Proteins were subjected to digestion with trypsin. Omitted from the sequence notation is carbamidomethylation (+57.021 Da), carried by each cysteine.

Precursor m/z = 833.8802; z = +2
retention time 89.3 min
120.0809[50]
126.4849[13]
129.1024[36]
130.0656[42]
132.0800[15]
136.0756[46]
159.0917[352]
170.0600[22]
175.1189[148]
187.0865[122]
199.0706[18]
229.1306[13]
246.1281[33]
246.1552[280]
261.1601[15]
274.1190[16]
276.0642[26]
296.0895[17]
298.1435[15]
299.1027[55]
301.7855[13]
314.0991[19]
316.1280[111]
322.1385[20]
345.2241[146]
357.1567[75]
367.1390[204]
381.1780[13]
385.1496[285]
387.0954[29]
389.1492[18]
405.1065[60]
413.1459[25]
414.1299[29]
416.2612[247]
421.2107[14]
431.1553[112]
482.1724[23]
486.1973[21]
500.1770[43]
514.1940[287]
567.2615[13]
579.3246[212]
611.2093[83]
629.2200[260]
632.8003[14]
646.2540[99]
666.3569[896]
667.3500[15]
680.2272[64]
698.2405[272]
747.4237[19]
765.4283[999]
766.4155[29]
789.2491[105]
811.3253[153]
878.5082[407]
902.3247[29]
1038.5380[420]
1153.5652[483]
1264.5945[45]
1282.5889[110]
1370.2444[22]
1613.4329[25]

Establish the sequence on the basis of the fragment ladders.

The neutral mass calculated from the precursor m/z 833.8802 and charge 2+ is 1665.746 Da.

Beginning at water plus a proton (19.018), read the y ions from the C-terminus:
y1 175.1189: +156.1011 = R
y2 246.1552: +71.0363 = A
y3 345.2241: +99.0689 = V
y4 416.2612: +71.0371 = A
y5 579.3246: +163.0634 = Y
y6 666.3569: +87.0323 = S
y7 765.4283: +99.0714 = V
y8 878.5082: +113.0799 = L/I
y9 1038.5380: +160.0298 = C(+57.02)
y10 1153.5652: +115.0272 = D
Difference between MH+ and the last y ion: 513.19 = a gap (residues unknown)

b series read N-terminus first; origin at a proton (1.007):
b ion 199.0706: +198.0633 = a gap (residues unknown)
b ion 385.1496: +186.0790 = W
b ion 514.1940: +129.0444 = E
b ion 629.2200: +115.0260 = D
b ion 789.2491: +160.0291 = C(+57.02)

What the steps support is [gap 198.0633]WEDCLVSYAVAR; they leave the rest open. L is written for L/I.

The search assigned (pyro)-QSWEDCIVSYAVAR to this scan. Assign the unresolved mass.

198.0633: (pyro)-QS, 198.064 by calculation
Its calculated mass is 1665.746 Da, and the precursor gives 1665.746.

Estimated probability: 0.99
Peak assignments: 136.0756: imm(Y); 159.0917: imm(W); 175.1189: y(1)+; 199.0706: b(2)+; 229.1306: y(2)-NH3+; 246.1552: y(2)+; 274.1190: int. SW; 276.0642: int. DC; 316.1280: int. WE; 322.1385: int. SYA; 345.2241: y(3)+; 357.1567: a(3)+; 367.1390: b(3)-H2O+; 385.1496: b(3)+; 387.0954: int. EDC-H2O; 389.1492: int. DCI; 405.1065: int. EDC; 413.1459: int. WED-H2O; 416.2612: y(4)+; 421.2107: int. VSYA; 431.1553: int. WED; 486.1973: a(4)+; 514.1940: b(4)+; 579.3246: y(5)+; 611.2093: b(5)-H2O+; 629.2200: b(5)+; 632.8003: y(11)-H2O++; 666.3569: y(6)+; 765.4283: y(7)+; 789.2491: b(6)+; 878.5082: y(8)+; 1038.5380: y(9)+; 1153.5652: y(10)+; 1264.5945: y(11)-H2O+